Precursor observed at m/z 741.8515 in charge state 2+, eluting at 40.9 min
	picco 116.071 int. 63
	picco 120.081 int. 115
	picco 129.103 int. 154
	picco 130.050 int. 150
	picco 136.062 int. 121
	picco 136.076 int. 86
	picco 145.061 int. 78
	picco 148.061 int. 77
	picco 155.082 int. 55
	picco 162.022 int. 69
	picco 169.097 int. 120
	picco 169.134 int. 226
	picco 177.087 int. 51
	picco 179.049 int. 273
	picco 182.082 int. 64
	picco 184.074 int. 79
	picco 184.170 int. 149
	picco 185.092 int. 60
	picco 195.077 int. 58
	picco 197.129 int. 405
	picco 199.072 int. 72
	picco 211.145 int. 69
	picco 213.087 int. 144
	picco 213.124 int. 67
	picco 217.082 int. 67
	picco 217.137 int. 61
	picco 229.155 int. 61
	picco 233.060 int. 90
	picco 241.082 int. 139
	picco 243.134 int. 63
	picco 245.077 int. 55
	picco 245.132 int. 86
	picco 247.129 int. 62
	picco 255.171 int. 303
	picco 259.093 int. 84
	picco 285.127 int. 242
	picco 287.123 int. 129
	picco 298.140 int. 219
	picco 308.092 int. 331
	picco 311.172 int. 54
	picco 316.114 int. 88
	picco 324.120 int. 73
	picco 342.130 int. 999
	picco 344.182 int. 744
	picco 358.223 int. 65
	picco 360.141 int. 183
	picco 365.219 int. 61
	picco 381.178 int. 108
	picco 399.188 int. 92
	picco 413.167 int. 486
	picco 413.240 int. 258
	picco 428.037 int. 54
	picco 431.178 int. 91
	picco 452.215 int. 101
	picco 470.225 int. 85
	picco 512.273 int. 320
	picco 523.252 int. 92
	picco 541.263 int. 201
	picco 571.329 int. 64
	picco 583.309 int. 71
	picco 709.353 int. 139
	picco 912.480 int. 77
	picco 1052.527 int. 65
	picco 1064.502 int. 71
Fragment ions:
  148.061 y1
  247.129 y2
  344.182 y3
  512.273 y5
  583.309 y6
  1052.527 y11
  130.050 b1
  259.093 b2
  360.141 b3
  431.178 b4
  241.082 b2-18
  342.130 b3-18
  413.167 b4-18
  298.140 int PAE
  311.172 int AAPA
  365.219 int PAPV
  399.188 int ETAP
  470.225 int PAETA
  541.263 int PAETAA
Best candidate: (ac)-SETAPAETAAPAPVE, very strong
PTMs: acetylation on the N-terminus; Theoretical neutral mass: 1481.6886 Da; Error: -0.1 ppm; Share of listed intensity explained: 44%; Backbone bonds with an ion: 9 of 14; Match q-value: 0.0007; Observed mass: 1481.688 Da

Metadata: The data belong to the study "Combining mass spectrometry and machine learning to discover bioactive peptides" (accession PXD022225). organism=Mus musculus. Peptides analyzed as is, no protease digest. Peptides were fragmented with HCD.